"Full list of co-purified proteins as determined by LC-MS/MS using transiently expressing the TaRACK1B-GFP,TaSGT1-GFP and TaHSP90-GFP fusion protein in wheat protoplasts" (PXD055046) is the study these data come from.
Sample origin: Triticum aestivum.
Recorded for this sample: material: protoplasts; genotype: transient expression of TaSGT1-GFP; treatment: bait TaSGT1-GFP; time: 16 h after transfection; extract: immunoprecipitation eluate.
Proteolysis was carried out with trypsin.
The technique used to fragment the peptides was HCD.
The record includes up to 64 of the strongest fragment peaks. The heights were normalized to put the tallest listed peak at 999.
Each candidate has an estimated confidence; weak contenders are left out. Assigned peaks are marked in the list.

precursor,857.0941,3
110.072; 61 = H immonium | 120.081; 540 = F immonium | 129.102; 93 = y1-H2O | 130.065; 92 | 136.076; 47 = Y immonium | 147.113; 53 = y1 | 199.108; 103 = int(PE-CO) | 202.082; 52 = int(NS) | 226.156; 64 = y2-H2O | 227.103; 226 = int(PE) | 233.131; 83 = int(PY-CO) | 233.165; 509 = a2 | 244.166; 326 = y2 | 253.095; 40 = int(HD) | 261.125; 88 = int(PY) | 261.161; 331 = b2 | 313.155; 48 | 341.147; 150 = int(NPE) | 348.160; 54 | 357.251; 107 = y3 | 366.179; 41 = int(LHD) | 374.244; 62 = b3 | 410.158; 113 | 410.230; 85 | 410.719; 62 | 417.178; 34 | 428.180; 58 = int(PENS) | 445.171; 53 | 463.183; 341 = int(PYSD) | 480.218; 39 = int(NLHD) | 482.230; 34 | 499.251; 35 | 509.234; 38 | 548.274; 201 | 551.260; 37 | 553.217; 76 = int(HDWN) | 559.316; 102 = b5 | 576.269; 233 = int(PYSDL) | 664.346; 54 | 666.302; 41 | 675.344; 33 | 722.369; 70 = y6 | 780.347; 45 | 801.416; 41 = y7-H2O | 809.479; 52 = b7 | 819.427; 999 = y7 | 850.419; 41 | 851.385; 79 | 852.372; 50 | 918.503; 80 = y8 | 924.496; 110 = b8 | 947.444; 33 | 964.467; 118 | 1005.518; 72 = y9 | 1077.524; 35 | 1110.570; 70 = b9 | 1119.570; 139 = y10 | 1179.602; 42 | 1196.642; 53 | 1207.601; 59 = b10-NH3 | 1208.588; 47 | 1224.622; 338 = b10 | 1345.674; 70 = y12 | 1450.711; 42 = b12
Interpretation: FLLANLHDWNPENSVPYSDLPK (0.99)
PTMs: none
Precursor error: -1.7 ppm
Intensity explained: 79%
Bond coverage: 15 of 21
Order not fixed by the main ion series: F1-L2, A4-N5, L6-H7, P11-E12, Y17-D19